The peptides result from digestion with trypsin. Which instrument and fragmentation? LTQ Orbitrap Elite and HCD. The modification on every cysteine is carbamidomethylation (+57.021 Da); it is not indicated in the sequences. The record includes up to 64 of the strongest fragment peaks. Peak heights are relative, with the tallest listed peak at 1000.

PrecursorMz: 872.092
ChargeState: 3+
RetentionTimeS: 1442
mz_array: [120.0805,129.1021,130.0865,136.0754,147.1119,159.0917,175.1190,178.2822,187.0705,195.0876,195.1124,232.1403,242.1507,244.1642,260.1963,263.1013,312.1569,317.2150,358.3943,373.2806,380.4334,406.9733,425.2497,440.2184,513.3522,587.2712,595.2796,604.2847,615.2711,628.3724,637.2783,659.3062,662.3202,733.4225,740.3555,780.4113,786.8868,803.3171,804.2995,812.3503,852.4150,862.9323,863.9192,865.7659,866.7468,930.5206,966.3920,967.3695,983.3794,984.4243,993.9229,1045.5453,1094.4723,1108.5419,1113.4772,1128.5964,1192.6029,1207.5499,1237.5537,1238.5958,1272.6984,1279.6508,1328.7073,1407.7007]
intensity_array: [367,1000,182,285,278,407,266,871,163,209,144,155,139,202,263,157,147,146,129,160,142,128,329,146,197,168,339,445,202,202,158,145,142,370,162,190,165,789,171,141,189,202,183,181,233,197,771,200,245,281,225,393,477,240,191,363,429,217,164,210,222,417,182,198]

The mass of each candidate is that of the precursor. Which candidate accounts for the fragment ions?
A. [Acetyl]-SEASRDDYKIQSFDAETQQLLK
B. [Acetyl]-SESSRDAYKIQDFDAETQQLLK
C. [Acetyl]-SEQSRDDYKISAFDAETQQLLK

A fits best. Looking at matched b and y ions, we get 13 for A, 6 for B and 6 for C.

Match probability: 0.99
Peak annotations: 129.1021 y1-18, 803.3171 b7, 966.3920 b8, 1094.4723 b9, 604.2847 b10(2+), 1192.6029 y10, 1279.6508 y11, 1045.5453 y9, 120.0805 immonium F, 595.2796 b10-18(2+), 136.0754 immonium Y, 984.4243 b17-18(2+), 147.1119 y1, 260.1963 y2, 1207.5499 b10, 1407.7007 y12, 930.5206 y8, 130.0865 y1-17, 373.2806 y3, 659.3062 b11-18(2+)